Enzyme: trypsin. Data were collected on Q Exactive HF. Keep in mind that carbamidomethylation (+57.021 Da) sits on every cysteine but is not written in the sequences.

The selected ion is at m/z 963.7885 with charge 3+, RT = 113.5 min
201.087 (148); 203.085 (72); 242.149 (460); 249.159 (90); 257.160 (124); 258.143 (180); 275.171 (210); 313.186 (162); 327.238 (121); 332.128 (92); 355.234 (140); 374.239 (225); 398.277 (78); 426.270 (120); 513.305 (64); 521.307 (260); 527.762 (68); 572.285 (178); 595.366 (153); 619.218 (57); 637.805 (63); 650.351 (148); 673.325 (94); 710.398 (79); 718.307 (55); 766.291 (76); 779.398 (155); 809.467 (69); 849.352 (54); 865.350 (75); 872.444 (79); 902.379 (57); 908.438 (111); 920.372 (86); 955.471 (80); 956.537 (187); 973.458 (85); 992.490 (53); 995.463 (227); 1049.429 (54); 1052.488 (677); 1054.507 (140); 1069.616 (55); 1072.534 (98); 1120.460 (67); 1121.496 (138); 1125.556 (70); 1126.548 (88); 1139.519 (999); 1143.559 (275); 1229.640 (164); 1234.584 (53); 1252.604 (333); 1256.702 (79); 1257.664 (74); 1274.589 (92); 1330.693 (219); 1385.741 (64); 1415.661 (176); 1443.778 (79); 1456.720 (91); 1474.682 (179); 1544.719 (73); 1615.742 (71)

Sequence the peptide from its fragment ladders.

Taking the precursor at m/z 963.7885 with its charge of 3+, we get a neutral mass of 2888.344 Da.

From the C-terminus, the y series, with water plus one proton (19.018) as its origin:
y2 275.171: +256.153 = a gap (could be K + Q, in either order)
y3 374.239: +99.068 = V
y4 521.307: +147.068 = F
y5 650.351: +129.044 = E
y6 779.398: +129.047 = E
y7 908.438: +129.040 = E
y8 995.463: +87.025 = S
y9 1052.488: +57.025 = G
y10 1139.519: +87.031 = S
y11 1252.604: +113.085 = L/I
y12 1415.661: +163.057 = Y
y13 1544.719: +129.058 = E
y14 1615.742: +71.023 = A
Subtract the last y ion from the whole peptide (MH+): 1273.61 = residues not identified by this step

For the b series, read from the N-terminus and start from a proton (1.007):
b? 242.149: +241.142 = a gap (could be L/I + Q, in either order)
b? 355.234: +113.085 = L/I
b? 426.270: +71.036 = A
b? 513.305: +87.035 = S
b? 973.458: +460.153 = residues not identified by this step
b? 1072.534: +99.076 = V
b? 1143.559: +71.025 = A
b? 1274.589: +131.030 = M
b? 1474.682: +200.093 = a gap (could be A + E, in either order)

Reading, N- to C-terminus: <241.142>LAS<460.153>VAMAEYLSGSEEEFV<256.153> (unresolved stretches are given as masses). L is written for L/I.

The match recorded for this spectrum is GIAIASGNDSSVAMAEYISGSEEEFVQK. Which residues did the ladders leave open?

- GIA: calculated 241.143, observed 241.142
- GNDSS: calculated 460.155, observed 460.153
- QK: calculated 256.154, observed 256.153
Total: 2888.339 Da calculated, 2888.344 Da from the precursor.

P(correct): 99%
Annotation:
* 275.171 = y2
* 374.239 = y3
* 521.307 = y4
* 650.351 = y5
* 779.398 = y6
* 908.438 = y7
* 995.463 = y8
* 1052.488 = y9
* 1139.519 = y10
* 1252.604 = y11
* 1415.661 = y12
* 1544.719 = y13
* 1615.742 = y14
* 242.149 = b3
* 355.234 = b4
* 426.270 = b5
* 513.305 = b6
* 973.458 = b11
* 1072.534 = b12
* 1143.559 = b13
* 1274.589 = b14
* 1474.682 = b16
* 257.160 = y2-H2O
* 258.143 = y2-NH3
* 1121.496 = y10-H2O
* 1234.584 = y11-H2O
* 1054.507 = b12-H2O
* 1125.556 = b13-H2O
* 1126.548 = b13-NH3
* 327.238 = a4
* 398.277 = a5
* 201.087 = int(AE)
* 203.085 = int(AM)
* 332.128 = int(MAE)
Likely co-fragmented peptide: AIGDQLTCIFVDHGLLR (2+), giving y5 595.366, y6 710.398, y7 809.467, y9 1069.616, y10 1229.640, y11 1330.693, y12 1443.778